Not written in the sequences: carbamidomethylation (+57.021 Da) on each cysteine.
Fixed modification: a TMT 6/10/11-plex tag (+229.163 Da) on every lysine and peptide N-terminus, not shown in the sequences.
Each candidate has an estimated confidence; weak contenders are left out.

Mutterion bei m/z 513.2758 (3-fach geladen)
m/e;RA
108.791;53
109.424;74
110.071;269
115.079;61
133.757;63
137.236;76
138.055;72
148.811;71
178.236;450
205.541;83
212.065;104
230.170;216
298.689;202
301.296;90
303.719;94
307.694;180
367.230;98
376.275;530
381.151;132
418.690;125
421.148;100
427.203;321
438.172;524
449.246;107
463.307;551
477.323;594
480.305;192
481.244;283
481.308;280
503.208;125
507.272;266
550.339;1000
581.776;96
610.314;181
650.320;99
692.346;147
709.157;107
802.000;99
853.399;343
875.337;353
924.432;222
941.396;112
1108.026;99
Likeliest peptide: HGADQDAHTK (confidence 99%)
Modified residues: only the fixed ones
Calculated mass: 1536.8050 Da
Precursor mass error: +0.3 ppm
Share of listed intensity explained: 39%
Bonds covered: 6 of 9
Organism: Felis catus
Residues whose order the peaks leave open: G2-D4, Q5-D6
Fragment ions: 110.07 imm. H; 230.17 intact tag; 298.69 y3-H2O++; 307.69 y3++; 367.23 b1+; 376.28 y1+; 418.69 b6-NH3++; 427.20 b6++; 477.32 y2+; 507.27 precursor-H2O+++; 581.78 b9++; 610.31 b4+; 853.40 b6+; 924.43 b7+

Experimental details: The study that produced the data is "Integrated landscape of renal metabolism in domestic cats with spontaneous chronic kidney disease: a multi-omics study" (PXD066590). This one is from Felis catus. Recorded for this sample: material: kidney cortex. The proteins had been digested by trypsin. Instrument for these spectra: Orbitrap Fusion Lumos.